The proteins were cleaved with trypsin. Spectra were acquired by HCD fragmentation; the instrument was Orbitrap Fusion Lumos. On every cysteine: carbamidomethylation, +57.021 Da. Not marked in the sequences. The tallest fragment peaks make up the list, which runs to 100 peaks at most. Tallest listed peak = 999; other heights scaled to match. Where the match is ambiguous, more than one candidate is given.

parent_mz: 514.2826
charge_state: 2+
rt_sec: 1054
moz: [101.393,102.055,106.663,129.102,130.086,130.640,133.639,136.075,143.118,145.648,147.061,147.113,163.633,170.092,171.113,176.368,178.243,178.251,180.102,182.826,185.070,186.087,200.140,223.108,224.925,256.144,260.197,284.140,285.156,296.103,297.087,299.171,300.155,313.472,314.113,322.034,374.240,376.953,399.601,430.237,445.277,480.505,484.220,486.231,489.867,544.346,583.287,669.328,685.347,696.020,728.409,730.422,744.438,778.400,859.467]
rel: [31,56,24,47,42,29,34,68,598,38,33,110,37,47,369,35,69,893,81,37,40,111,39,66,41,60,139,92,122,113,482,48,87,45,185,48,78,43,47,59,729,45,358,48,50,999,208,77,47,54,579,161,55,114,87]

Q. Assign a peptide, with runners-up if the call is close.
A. PWTPTANLK
Match confidence: 98%

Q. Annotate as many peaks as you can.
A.
| m/z | ion |
|---|---|
| 129.10 | y1-H2O |
| 130.09 | y1-NH3 |
| 147.11 | y1 |
| 256.14 | a2 |
| 260.20 | y2 |
| 284.14 | b2 |
| 374.24 | y3 |
| 445.28 | y4 |
| 583.29 | b5 |

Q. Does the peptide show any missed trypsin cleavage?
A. Missed sites: 0.

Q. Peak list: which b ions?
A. b2 and b5.